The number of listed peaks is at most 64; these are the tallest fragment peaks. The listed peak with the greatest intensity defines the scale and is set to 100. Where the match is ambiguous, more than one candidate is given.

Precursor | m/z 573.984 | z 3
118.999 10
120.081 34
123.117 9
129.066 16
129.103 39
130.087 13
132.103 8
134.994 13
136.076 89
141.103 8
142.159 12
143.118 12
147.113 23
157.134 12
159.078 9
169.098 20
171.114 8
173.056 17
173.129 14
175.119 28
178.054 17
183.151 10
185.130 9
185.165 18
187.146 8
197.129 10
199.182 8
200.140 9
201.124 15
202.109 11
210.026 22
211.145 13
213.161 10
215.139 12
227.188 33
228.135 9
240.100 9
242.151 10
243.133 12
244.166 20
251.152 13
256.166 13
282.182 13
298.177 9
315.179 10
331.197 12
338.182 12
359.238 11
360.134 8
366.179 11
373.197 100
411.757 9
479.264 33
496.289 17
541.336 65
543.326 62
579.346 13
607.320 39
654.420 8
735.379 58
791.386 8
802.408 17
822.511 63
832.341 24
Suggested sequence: HLDIQQYPAIPLSPK, 0.99
PTMs: none | Formula: C80H126N20O22 | Explained intensity: 41% | Cleavages seen: 11 of 14 | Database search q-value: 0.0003
Fragment assignments: 129.103 [y(1)-H2O+], 130.087 [y(1)-NH3+], 136.076 [imm(Y)], 147.113 [y(1)+], 244.166 [y(2)+], 251.152 [b(2)+], 282.182 [internal-PAI], 298.177 [internal-PLS], 331.197 [y(3)+], 338.182 [a(3)+], 366.179 [b(3)+], 411.757 [y(8)++], 479.264 [b(4)+], 541.336 [y(5)+], 607.320 [b(5)+], 654.420 [y(6)+], 735.379 [b(6)+], 822.511 [y(8)+]

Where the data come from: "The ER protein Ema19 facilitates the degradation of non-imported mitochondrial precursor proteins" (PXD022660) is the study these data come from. Species listed for the study: Chlamydomonas reinhardtii and Saccharomyces cerevisiae. Sample details: material: cell lysate; medium: full medium with 2% glucose; extract: GFP-Trap co-immunoprecipitation, on-bead tryptic digest. Proteins were proteolysed with trypsin. Acquisition was done on Q Exactive HF. Charge deconvolution was applied to those fragments whose charge was readable.